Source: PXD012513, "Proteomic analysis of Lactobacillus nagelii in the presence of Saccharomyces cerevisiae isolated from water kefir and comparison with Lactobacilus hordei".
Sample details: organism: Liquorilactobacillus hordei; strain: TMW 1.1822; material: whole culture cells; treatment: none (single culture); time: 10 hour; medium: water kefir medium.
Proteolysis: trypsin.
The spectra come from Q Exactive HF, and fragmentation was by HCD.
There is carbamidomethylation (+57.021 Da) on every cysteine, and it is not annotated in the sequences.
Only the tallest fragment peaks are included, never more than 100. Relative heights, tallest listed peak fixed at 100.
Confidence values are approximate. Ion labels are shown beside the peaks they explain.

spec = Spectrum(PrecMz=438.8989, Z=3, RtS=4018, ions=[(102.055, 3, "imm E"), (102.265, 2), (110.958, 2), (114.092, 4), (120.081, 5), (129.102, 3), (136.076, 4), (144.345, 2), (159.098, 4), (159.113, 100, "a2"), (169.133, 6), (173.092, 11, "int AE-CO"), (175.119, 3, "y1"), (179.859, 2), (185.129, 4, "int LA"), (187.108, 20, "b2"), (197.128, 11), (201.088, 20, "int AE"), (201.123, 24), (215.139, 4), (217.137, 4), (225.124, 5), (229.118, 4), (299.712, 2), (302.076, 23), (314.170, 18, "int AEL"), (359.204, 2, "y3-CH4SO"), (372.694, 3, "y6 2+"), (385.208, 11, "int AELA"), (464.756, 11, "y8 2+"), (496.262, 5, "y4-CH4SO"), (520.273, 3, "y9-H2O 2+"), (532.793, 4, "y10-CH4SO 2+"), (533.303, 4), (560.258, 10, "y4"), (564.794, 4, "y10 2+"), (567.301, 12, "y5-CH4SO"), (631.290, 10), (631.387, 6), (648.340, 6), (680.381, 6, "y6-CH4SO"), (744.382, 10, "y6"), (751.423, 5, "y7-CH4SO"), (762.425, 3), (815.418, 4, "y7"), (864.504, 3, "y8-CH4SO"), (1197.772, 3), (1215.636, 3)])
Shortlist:
1) SVAELALAHTM[Oxidation]R - 99%
Monoisotopic mass: 1313.6762 Da
Matched intensity: 65%
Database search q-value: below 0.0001
From protein: Lactate dehydrogenase (BSQ49_02390, A0A3Q8CBB8)
Neutral mass: 1313.675 Da